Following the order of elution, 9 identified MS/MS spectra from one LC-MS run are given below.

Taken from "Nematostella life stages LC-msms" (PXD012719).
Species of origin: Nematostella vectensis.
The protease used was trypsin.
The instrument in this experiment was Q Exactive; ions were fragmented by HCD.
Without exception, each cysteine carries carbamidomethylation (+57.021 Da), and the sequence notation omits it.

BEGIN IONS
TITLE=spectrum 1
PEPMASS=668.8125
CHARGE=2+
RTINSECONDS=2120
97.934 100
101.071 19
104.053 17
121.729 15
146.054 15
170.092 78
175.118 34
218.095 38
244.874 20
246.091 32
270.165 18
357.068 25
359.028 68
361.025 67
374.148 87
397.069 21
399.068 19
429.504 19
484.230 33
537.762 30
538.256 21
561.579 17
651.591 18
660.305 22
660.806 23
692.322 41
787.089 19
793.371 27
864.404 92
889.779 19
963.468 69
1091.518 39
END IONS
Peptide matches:
  NMQVATHAHGDR - 0.99
Matched intensity: 52%
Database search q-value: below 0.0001
Peak annotations: 101.071: immonium Q; 104.053: immonium M; 175.118: y1; 218.095: a2; 246.091: b2; 374.148: b3; 484.230: y4; 537.762: y10-NH3 2+; 660.305: parent-NH3 2+; 660.806: parent-NH3 2+ isotope; 692.322: y6; 793.371: y7; 864.404: y8; 963.468: y9; 1091.518: y10

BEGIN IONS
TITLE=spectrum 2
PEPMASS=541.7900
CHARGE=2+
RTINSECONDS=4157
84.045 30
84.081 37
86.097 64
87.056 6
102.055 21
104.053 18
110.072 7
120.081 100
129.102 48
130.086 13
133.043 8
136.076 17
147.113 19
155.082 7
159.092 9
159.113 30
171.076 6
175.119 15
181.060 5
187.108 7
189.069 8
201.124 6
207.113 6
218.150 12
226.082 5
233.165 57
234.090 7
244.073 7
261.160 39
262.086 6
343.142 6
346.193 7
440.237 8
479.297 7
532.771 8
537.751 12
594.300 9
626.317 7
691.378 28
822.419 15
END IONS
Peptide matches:
  FLMPDGFKK - 0.98
Matched intensity: 62%
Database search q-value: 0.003
From protein: 60S ribosomal protein L32 (NEMVEDRAFT_v1g240738, A7RU93)
Peak annotations: 84.081: immonium K-NH3; 86.097: immonium L/I; 104.053: immonium M; 120.081: immonium F; 129.102: y1-H2O; 130.086: y1-NH3; 147.113: y1; 233.165: a2; 261.160: b2; 346.193: y6 2+; 479.297: y4; 691.378: y6; 822.419: y7

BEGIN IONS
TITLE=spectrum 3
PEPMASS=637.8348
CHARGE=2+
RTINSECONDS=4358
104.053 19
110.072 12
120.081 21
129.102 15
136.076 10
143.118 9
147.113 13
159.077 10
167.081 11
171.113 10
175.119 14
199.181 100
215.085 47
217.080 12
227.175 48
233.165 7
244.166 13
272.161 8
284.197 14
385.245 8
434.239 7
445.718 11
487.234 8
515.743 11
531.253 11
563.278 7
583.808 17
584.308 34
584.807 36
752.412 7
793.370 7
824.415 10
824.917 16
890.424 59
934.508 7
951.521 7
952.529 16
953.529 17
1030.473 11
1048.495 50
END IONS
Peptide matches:
  ILGTPTEETWK - 0.99
Matched intensity: 53%
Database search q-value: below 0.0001
From protein: Protein kinase domain-containing protein (NEMVEDRAFT_v1g228964, A7RXS1)
Peak annotations: 129.102: y1-H2O; 143.118: int(LG-CO); 147.113: y1; 159.077: int(GT); 171.113: int(LG); 199.181: a2; 227.175: b2; 272.161: int(LGT); 284.197: b3; 385.245: b4; 434.239: y3; 445.718: y7 2+; 487.234: y8-H2O 2+; 515.743: y9-H2O 2+; 563.278: y4; 793.370: y6; 890.424: y7; 1048.495: y9

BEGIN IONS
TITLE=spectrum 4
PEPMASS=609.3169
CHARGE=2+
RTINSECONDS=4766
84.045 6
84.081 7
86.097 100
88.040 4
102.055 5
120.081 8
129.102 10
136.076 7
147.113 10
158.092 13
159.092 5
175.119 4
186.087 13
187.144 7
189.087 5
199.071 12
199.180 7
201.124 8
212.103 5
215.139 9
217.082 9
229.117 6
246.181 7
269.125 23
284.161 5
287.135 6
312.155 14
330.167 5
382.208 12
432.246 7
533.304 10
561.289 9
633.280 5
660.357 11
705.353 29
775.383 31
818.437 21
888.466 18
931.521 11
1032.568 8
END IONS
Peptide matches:
  ESIIDVEGEVK - 0.99
Matched intensity: 58%
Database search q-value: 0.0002
From protein: Aspartate--tRNA ligase, cytoplasmic (NEMVEDRAFT_v1g205625, A7S265)
Peak annotations: 84.045: immonium E-H2O; 84.081: immonium K-NH3; 86.097: immonium L/I; 88.040: immonium D; 102.055: a1; 129.102: y1-H2O; 147.113: y1; 189.087: a2; 199.071: b2-H2O; 201.124: int(SI); 217.082: b2; 229.117: int(ID); 246.181: y2; 312.155: b3-H2O; 330.167: b3; 432.246: y4; 561.289: y5; 660.357: y6; 775.383: y7; 888.466: y8

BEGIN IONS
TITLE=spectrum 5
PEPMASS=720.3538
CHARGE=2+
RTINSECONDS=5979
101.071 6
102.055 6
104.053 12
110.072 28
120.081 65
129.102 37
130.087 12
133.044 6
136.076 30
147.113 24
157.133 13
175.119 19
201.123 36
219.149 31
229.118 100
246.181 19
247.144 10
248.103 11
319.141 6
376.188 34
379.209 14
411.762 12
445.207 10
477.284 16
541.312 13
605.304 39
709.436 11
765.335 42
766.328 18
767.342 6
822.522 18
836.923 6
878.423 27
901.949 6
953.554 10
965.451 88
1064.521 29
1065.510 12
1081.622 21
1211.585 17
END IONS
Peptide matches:
  VEFVSICPEGFR - 0.99
Matched intensity: 61%
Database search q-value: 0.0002
From protein: Suppressor of Ty 6 homolog (NEMVEDRAFT_v1g192816, A7SRR7)
Peak annotations: 102.055: immonium E; 120.081: immonium F; 133.044: immonium C(cam); 175.119: y1; 201.123: a2; 219.149: int(FV-CO); 229.118: b2; 247.144: int(FV); 376.188: b3; 379.209: y3; 605.304: y5; 765.335: y6; 878.423: y7; 965.451: y8; 1064.521: y9; 1211.585: y10

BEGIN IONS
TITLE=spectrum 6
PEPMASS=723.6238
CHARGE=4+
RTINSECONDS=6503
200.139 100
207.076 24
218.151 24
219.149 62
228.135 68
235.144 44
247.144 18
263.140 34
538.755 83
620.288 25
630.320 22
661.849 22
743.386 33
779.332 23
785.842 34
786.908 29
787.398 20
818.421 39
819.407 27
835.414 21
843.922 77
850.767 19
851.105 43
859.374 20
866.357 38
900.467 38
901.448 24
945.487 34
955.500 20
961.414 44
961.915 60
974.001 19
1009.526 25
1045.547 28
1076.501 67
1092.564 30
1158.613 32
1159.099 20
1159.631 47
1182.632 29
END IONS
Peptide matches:
  NINPHNLAAFLNSYMHRPNILNEAK - 0.99
Matched intensity: 44%
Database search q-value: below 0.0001
From protein: Protein NDRG3 (NEMVEDRAFT_v1g247562, A7SUY2)
Peak annotations: 200.139: a2; 218.151: y2; 228.135: b2; 661.849: y11 2+; 743.386: y12 2+; 786.908: y13 2+; 818.421: y21 3+; 835.414: y14-NH3 2+; 843.922: y14 2+; 850.767: y22 3+; 851.105: y22 3+ isotope; 900.467: y15 2+; 945.487: b9; 974.001: y16 2+; 1009.526: y17 2+; 1092.564: b10; 1158.613: y20 2+

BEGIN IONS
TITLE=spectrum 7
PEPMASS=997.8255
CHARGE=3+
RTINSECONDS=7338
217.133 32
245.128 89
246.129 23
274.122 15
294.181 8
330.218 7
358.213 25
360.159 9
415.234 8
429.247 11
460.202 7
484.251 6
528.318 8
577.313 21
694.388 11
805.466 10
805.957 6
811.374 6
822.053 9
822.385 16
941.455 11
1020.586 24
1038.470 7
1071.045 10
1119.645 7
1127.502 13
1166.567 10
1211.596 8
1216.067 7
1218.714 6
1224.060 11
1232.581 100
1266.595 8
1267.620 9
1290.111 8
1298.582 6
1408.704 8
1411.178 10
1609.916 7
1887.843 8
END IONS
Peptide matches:
  AVPFIPISGFHGDNMLEKSENMPWFK - 0.90
Matched intensity: 38%
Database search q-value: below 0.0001
Peak annotations: 294.181: y2; 358.213: int(PFI); 415.234: b4; 528.318: b5; 577.313: y4; 1038.470: y8; 1127.502: y19 2+; 1166.567: y9; 1224.060: y21-NH3 2+; 1232.581: y21 2+; 1408.704: y11; 1411.178: y24 2+

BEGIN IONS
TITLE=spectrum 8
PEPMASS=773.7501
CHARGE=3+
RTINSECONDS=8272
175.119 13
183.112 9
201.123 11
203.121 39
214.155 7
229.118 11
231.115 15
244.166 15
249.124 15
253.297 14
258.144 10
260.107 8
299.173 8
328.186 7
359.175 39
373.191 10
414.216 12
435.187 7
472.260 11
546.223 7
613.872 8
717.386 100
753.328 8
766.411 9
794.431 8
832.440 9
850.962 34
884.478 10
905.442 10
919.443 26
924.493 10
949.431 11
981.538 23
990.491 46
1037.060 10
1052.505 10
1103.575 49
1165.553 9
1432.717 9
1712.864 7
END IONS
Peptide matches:
  VMQLFGLVNTLLASDPETSKR - 0.90
Matched intensity: 59%
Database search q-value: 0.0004
From protein: Serine/threonine-protein kinase TOR (NEMVEDRAFT_v1g162805, A7RU99)
Peak annotations: 175.119: y1; 203.121: a2; 231.115: b2; 260.107: int(MQ); 359.175: b3; 373.191: int(MQL); 472.260: b4; 717.386: y6; 850.962: y16 2+; 919.443: y8; 924.493: y17 2+; 990.491: y9; 1103.575: b10

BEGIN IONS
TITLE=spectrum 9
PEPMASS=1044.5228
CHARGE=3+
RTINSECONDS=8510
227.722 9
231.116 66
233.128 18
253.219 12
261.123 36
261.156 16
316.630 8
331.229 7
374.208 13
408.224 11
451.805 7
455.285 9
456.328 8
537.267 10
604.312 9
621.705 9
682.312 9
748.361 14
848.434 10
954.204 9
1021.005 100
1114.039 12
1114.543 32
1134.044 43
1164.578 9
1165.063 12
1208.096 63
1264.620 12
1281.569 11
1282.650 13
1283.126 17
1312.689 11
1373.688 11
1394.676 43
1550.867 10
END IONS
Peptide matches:
  MVIPYISTWPQAMQLMMRPENAPDALK - 0.90
Matched intensity: 58%
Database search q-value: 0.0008
From protein: Ubiquinone biosynthesis protein (NEMVEDRAFT_v1g193777, A7SUS2)
Peak annotations: 231.116: b2; 233.128: int(PY-CO); 261.123: int(PY); 331.229: y3; 374.208: int(IPY); 604.312: b5; 748.361: int(PYISTW); 1021.005: y18 2+; 1114.039: y19 2+; 1164.578: y20 2+; 1208.096: y21 2+; 1264.620: y22 2+; 1394.676: y24 2+